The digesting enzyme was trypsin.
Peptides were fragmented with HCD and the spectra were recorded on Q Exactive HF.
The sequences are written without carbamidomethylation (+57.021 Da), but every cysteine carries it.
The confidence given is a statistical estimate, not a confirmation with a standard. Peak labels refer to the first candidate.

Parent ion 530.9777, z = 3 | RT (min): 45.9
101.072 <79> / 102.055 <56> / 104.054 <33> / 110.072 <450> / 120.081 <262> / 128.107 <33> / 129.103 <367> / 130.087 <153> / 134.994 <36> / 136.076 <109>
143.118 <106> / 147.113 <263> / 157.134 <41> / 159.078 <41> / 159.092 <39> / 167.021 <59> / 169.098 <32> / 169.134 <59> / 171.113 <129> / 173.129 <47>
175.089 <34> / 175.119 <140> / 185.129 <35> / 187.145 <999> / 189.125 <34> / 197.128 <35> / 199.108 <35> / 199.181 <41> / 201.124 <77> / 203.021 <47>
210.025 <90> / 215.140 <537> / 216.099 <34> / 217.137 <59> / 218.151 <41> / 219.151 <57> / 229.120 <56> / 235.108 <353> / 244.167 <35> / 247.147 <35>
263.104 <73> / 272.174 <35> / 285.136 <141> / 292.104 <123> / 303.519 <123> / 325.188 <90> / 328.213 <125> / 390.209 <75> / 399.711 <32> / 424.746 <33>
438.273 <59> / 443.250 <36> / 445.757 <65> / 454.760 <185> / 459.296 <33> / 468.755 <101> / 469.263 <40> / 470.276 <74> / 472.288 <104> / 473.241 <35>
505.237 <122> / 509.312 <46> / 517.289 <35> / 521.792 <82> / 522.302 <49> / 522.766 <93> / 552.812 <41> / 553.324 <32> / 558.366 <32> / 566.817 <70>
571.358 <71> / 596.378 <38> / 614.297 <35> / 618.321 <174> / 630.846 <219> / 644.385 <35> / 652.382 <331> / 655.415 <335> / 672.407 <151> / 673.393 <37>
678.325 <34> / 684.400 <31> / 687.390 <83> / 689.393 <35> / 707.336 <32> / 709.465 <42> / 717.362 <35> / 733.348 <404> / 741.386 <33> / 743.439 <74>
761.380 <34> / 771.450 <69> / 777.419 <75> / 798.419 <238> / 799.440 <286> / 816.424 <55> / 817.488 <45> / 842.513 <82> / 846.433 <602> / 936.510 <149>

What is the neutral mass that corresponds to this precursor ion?
Result 1589.911 Da; calc: (m/z − 1.00728) × 3.

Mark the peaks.
147.113: y1; 218.151: y2; 459.296: y4; 558.366: y5; 655.415: y6; 328.213: y6++; 470.276: y8++; 171.113: b2; 652.382: b6; 799.440: b7; 936.510: b8; 468.755: b8++; 517.289: b9++; 566.817: b10++; 630.846: b11++; 687.390: b12++; 129.103: y1-H2O; 130.087: y1-NH3; 201.124: y2-NH3; 143.118: a2; 771.450: a7; 325.188: int(PVQ); 438.273: int(PVQL); 509.312: int(PVQLA); 101.072: immonium Q; 110.072: immonium H; 120.081: immonium F

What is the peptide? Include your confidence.
GLIRPDFHPVQLAK (firm, 99%)

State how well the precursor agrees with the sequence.
Using the theoretical m/z of 530.9753, one obtains an error of +4.4 ppm.

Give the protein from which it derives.
Indole-3-glycerol phosphate synthase (trpC, A0ABT6TF75, Cohnella hashimotonis), residues 66 to 79.